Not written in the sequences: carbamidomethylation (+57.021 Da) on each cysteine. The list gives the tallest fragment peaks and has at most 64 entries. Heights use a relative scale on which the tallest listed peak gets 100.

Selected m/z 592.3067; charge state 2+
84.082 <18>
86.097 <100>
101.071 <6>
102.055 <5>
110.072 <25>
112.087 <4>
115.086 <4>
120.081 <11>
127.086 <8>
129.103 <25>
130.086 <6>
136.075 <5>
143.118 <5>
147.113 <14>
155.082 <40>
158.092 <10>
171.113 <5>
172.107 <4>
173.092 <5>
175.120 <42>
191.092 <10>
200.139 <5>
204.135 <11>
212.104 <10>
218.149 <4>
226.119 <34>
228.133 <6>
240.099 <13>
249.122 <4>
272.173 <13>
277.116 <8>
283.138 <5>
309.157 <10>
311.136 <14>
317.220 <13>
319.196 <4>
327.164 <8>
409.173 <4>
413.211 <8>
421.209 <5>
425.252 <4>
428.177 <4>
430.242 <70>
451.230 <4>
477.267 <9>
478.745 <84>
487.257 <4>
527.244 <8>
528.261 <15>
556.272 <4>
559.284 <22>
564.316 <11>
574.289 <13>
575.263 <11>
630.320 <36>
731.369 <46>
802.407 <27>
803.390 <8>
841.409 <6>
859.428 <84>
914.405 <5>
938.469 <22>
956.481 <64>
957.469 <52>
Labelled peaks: 175.120 [y1], 430.242 [y4], 559.284 [y5], 630.320 [y6], 731.369 [y7], 802.407 [y8], 859.428 [y9], 956.481 [y10], 478.745 [y10++], 228.133 [b3], 158.092 [y1-NH3], 413.211 [y4-NH3], 421.209 [y9-H2O++], 938.469 [y10-H2O], 200.139 [a3], 127.086 [internal PG-CO], 143.118 [internal GI-CO], 155.082 [internal PG], 171.113 [internal GI], 173.092 [internal AT], 226.119 [internal PGA], 527.244 [internal PGATAE], 86.097 [immonium L/I], 102.055 [immonium E], 112.087 [immonium R-NH3]
Plausible peptides: {"GGIPGATAEPGTR": 0.99}
Modified residues: none
Chemical formula: C49H82N16O18
Calculated mass: 1182.5993 Da
Matched intensity: 65%
Bond coverage: 8 of 12
From protein: SnoaL-like polyketide cyclase (SRIMR7_00815, A0ABY3YTF7)
Residues: 87-99
Protein's organism: Streptomyces rimosus
Measured neutral mass: 1182.599 Da

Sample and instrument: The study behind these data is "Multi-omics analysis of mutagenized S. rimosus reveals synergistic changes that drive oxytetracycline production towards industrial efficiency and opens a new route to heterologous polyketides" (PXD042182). The sample originates from Streptomyces rimosus subsp. rimosus. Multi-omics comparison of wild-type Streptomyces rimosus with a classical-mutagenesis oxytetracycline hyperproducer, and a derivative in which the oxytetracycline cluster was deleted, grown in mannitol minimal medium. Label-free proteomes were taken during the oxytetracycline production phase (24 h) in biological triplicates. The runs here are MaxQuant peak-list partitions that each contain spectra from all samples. The sample: material: cells. Cleavage enzyme: trypsin. Instrument: Q Exactive HF. Multiply charged fragments may be listed at their singly charged m/z, since the data were charge-deconvoluted.